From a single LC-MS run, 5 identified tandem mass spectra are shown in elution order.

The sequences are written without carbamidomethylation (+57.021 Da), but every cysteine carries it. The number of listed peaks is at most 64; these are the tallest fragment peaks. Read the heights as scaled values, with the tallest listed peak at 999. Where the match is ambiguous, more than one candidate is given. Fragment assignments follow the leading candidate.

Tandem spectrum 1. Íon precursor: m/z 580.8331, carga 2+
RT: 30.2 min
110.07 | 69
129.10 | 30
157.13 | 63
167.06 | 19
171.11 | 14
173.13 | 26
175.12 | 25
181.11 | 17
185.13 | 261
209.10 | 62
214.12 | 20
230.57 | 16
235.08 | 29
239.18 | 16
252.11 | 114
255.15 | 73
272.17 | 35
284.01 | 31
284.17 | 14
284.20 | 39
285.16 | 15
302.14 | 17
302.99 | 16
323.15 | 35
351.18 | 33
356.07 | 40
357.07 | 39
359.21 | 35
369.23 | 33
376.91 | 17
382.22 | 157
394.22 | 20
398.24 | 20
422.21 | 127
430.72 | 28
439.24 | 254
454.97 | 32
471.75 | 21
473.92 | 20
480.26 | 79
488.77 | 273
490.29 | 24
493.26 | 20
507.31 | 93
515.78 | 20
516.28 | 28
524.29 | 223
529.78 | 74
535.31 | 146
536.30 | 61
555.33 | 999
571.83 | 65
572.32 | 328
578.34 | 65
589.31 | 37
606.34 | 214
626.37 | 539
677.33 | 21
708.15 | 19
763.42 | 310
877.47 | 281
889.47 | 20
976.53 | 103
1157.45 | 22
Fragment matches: [(110.07, "imm(H)"), (157.13, "a2"), (171.11, "internal AV"), (175.12, "y1"), (181.11, "internal HA-CO"), (185.13, "b2"), (209.10, "internal HA"), (214.12, "internal VN"), (252.11, "internal NH"), (255.15, "y2-NH3"), (272.17, "y2"), (284.20, "b3"), (285.16, "internal AVN"), (323.15, "internal NHA"), (351.18, "internal VNH"), (359.21, "y3"), (382.22, "y7^2"), (398.24, "b4"), (422.21, "internal AVNH"), (430.72, "y8-NH3^2"), (439.24, "y8^2"), (480.26, "y9-NH3^2"), (488.77, "y9^2"), (507.31, "a5"), (515.78, "y10-NH3^2"), (524.29, "y10^2"), (535.31, "b5"), (555.33, "y5"), (571.83, "precursor-H2O^2"), (572.32, "precursor-NH3^2"), (578.34, "a6"), (589.31, "b6-NH3"), (606.34, "b6"), (626.37, "y6"), (763.42, "y7"), (877.47, "y8"), (976.53, "y9")]
Sequence: IAVNHAPVSPR, probability 99%
PTMs: none
Mass error: +4.7 ppm
Cleavages seen: 9 of 10
Order not fixed by the main ion series: P7-V8

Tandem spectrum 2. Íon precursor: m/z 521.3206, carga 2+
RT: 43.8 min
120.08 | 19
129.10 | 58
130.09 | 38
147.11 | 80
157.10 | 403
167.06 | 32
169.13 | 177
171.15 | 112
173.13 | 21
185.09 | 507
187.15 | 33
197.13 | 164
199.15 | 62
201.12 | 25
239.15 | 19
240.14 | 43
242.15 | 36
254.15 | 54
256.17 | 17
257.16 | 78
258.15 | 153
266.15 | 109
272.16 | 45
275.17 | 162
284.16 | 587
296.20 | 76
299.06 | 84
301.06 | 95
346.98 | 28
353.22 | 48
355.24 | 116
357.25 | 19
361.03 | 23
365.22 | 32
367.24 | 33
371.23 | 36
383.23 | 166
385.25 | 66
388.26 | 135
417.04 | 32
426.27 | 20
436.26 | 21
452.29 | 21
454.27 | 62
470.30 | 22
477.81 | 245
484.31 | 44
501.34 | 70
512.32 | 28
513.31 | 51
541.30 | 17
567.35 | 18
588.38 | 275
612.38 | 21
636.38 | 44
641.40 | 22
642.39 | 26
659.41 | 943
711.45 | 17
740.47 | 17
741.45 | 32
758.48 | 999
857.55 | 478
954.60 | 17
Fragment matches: [(129.10, "y1-H2O"), (130.09, "y1-NH3"), (147.11, "y1"), (157.10, "a2"), (169.13, "internal PV-CO"), (171.15, "internal VV-CO"), (173.13, "internal SL-CO"), (185.09, "b2"), (197.13, "internal PV"), (199.15, "internal VV"), (201.12, "internal SL"), (242.15, "internal LQ"), (254.15, "internal ASL-H2O"), (256.17, "a3"), (257.16, "y2-H2O"), (258.15, "y2-NH3"), (266.15, "b3-H2O"), (272.16, "internal ASL"), (275.17, "y2"), (284.16, "b3"), (296.20, "internal PVV"), (355.24, "a4"), (365.22, "b4-H2O"), (367.24, "internal PVVA"), (371.23, "y3-NH3"), (383.23, "b4"), (385.25, "internal ASLL"), (388.26, "y3"), (426.27, "a5"), (436.26, "b5-H2O"), (454.27, "b5"), (477.81, "y9^2"), (484.31, "y4-NH3"), (501.34, "y4"), (512.32, "precursor-H2O^2"), (513.31, "a6"), (541.30, "b6"), (567.35, "internal PVVASL"), (588.38, "y5"), (636.38, "b7-H2O"), (641.40, "y6-H2O"), (642.39, "y6-NH3"), (659.41, "y6"), (740.47, "y7-H2O"), (741.45, "y7-NH3"), (758.48, "y7"), (857.55, "y8"), (954.60, "y9")]
Sequence: SPVVASLLQK, probability 99%
PTMs: none
Mass error: +3.5 ppm
Cleavages seen: 9 of 9
Order not fixed by the main ion series: none

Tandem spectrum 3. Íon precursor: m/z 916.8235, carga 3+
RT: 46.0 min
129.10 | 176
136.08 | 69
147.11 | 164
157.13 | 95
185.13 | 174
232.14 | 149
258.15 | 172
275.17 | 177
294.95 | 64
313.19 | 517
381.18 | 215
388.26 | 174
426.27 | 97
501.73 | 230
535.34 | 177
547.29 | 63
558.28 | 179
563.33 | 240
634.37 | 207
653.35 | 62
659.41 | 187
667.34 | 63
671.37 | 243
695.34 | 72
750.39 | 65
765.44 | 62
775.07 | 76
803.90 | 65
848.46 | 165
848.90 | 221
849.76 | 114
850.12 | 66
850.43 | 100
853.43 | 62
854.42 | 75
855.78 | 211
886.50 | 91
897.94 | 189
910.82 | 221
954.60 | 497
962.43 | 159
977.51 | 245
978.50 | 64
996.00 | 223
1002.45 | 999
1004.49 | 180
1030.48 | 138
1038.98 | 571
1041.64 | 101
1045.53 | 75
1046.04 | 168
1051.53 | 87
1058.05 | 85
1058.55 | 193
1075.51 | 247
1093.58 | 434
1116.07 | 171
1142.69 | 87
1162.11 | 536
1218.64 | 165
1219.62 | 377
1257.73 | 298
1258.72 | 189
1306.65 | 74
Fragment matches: [(129.10, "y1-H2O"), (147.11, "y1"), (157.13, "a2"), (185.13, "b2"), (258.15, "y2-NH3"), (275.17, "y2"), (313.19, "b3"), (388.26, "y3"), (426.27, "b4"), (535.34, "a5"), (563.33, "b5"), (634.37, "b6"), (659.41, "y6"), (765.44, "y15^2"), (803.90, "b15^2"), (848.46, "b8"), (854.42, "b16^2"), (886.50, "y17^2"), (897.94, "b17^2"), (910.82, "precursor-H2O^3"), (954.60, "y9"), (977.51, "b9"), (996.00, "b19^2"), (1041.64, "y10"), (1045.53, "b20^2"), (1046.04, "b20^2 13C"), (1058.05, "y20^2"), (1058.55, "y20^2 13C"), (1093.58, "y21^2"), (1116.07, "b22-NH3^2"), (1142.69, "y11"), (1162.11, "y22^2"), (1218.64, "y23^2"), (1219.62, "b11"), (1306.65, "b12")]
Sequence: ALQLHADVENQSGKDTSPVVASLLQK, probability 99%
PTMs: none
Mass error: +1.2 ppm
Cleavages seen: 17 of 25
Order not fixed by the main ion series: A1-L2, D7-V8, N10-Q11, G13-D15, P18-V19, A21-L23

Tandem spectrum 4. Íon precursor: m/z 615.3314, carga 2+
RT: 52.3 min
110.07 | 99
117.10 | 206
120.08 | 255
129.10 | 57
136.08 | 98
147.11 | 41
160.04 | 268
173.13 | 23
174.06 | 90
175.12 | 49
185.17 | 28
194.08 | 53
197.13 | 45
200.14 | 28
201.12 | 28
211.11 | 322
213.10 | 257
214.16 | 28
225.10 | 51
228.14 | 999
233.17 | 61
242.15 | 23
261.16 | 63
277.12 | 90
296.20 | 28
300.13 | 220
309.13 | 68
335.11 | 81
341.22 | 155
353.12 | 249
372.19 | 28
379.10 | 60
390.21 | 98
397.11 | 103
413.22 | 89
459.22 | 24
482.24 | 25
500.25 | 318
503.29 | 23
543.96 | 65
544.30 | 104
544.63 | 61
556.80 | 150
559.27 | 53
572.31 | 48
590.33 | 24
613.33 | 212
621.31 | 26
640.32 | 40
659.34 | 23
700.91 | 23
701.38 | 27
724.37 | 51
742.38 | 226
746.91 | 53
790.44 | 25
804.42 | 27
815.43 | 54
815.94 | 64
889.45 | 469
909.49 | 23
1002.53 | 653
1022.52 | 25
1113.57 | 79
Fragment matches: [(110.07, "imm(H)"), (120.08, "imm(F)"), (173.13, "internal IS-CO"), (200.14, "a2"), (201.12, "internal IS"), (211.11, "b2-NH3"), (213.10, "y2"), (214.16, "internal QL-CO"), (225.10, "internal SH"), (228.14, "b2"), (233.17, "internal LF-CO"), (242.15, "internal QL"), (261.16, "internal LF"), (277.12, "internal FE"), (300.13, "y3"), (341.22, "b3"), (372.19, "internal LFE-H2O"), (390.21, "internal LFE"), (413.22, "y4"), (482.24, "y5-H2O"), (500.25, "y5"), (503.29, "internal LFEI"), (556.80, "y10-H2O^2"), (613.33, "y6"), (724.37, "y7-H2O"), (742.38, "y7"), (889.45, "y8"), (1002.53, "y9"), (1113.57, "y10-NH3")]
Sequence: VQLFEISLSHG, probability 99%
PTMs: none
Mass error: +2.5 ppm
Cleavages seen: 8 of 10
Order not fixed by the main ion series: V1-Q2, H10-G11

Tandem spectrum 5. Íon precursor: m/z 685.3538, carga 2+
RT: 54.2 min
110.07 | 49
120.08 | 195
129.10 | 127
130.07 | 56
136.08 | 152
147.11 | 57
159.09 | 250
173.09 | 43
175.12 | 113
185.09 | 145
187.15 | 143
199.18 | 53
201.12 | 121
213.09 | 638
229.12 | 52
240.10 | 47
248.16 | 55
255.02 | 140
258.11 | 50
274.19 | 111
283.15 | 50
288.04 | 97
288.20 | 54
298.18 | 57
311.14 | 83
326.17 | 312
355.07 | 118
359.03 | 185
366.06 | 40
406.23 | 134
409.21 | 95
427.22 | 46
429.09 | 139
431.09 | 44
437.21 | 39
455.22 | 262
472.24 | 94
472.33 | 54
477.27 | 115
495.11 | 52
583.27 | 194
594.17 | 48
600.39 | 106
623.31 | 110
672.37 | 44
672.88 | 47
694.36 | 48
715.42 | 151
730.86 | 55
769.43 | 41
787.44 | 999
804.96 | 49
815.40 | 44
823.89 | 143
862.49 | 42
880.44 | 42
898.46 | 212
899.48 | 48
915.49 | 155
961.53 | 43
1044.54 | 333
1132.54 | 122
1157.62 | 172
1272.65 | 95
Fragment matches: [(129.10, "y1-H2O"), (147.11, "y1"), (173.09, "internal AT"), (185.09, "a2"), (201.12, "internal DI-CO"), (213.09, "b2"), (229.12, "internal DI"), (240.10, "internal EQ-H2O"), (248.16, "y2"), (258.11, "internal EQ"), (298.18, "a3"), (326.17, "b3"), (406.23, "y4"), (427.22, "a4"), (437.21, "b4-H2O"), (455.22, "b4"), (477.27, "y5"), (583.27, "b5"), (672.37, "y7-H2O"), (769.43, "y8-H2O"), (787.44, "y8"), (898.46, "y9-NH3"), (915.49, "y9"), (1044.54, "y10"), (1157.62, "y11"), (1272.65, "y12")]
Sequence: PDIEQPNVASATK, probability 99%
PTMs: none
Mass error: +3.3 ppm
Cleavages seen: 9 of 12
Order not fixed by the main ion series: P6-V8, S10-A11

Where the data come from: The specimen is from Homo sapiens. Fragmentation: HCD.